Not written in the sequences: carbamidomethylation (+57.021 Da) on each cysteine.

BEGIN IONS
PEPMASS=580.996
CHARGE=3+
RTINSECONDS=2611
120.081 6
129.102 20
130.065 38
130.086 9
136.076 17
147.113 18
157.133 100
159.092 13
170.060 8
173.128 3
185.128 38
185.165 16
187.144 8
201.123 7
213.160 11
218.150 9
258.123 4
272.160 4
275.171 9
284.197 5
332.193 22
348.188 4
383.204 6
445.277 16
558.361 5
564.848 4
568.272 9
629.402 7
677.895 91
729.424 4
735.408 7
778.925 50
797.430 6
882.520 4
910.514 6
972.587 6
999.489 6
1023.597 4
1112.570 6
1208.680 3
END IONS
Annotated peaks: y1 +K 147.11 | y2 +A 218.15 | y3 +G 275.17 | y4 +G 332.19 | y5 +L 445.28 | y6 +I 558.36 | y7 +A 629.40 | y10 +PFV 972.59 | y11^2+ +R 564.85 | y13^2+ +PE 677.90 | y14^2+ +N[+0.9840] 735.41 | y15^2+ +S 778.93 | b2 +AL 185.13 | b3 +S 272.16 | b10 1112.57 | y1-18 129.10 | y1-17 130.09 | y2-17 201.12 | a2 157.13 | internal VAI 284.20 | internal PER 383.20 | immonium F 120.08
Plausible peptides: {"ALSN[+0.9840]PERPFVAILGGAK": "99%"}
Explained intensity: 73%; Backbone bonds with an ion: 12 of 16; From protein: Phosphoglycerate kinase (pgk, A3DBQ0); Stretches of unproven order: A1-L2, P5-E6, P8-V10

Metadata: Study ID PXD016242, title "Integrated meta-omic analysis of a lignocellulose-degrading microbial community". Sample details: organism: SEM1b microbial consortium (Ruminiclostridium thermocellum, Coprothermobacter proteolyticus, Methanothermobacter thermautotrophicus and others); material: cells from culture; medium: spruce cellulose medium; time: 23 h. The protein sample was treated with trypsin for digestion. The instrument in this experiment was Q Exactive; ions were fragmented by HCD.